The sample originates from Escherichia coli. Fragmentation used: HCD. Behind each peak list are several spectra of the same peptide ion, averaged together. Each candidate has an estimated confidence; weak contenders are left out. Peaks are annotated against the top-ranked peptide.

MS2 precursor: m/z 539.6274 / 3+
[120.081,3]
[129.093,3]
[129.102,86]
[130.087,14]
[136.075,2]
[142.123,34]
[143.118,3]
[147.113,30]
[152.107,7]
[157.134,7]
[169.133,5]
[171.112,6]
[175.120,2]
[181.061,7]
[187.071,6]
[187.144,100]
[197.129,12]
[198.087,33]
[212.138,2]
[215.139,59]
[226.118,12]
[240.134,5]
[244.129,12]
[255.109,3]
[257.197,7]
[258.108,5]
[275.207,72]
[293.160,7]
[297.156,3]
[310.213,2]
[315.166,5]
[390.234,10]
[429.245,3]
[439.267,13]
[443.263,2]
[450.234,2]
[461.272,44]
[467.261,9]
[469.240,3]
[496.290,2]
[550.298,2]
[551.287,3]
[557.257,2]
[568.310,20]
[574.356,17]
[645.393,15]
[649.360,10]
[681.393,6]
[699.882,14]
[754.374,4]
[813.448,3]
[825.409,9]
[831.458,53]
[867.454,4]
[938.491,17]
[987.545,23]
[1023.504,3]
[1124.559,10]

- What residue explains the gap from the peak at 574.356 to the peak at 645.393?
  Subtraction gives 71.037, which matches the residue mass of alanine (A) (71.037).

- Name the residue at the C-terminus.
  K, lysine.

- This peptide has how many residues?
  15 residues.

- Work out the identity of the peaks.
  129.102: y1-H2O | 130.087: y1-NH3 | 147.113: y1 | 187.071: internal GE | 187.144: a2 | 197.129: b2-H2O | 215.139: b2 | 244.129: internal DK | 257.197: y2-H2O | 258.108: internal GEA | 275.207: y2 | 310.213: b3-H2O | 315.166: internal ADK | 390.234: y3 | 443.263: y4-H2O | 461.272: y4 | 574.356: y5 | 645.393: y6 | 813.448: y8-H2O | 831.458: y8 | 987.545: y10

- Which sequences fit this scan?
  {"ITLNM(+57.02)GVGEAIADKK": 0.99}

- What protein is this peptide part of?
  Large ribosomal subunit protein uL5 (rplE, P62399), residues 34 to 48.

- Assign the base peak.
  m/z 187.144 is a2: the first 2 residues (IT), charge 1+, minus CO.

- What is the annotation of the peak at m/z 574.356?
  The signal at m/z 574.356 corresponds to y5, namely the last 5 residues (IADKK), charge 1+.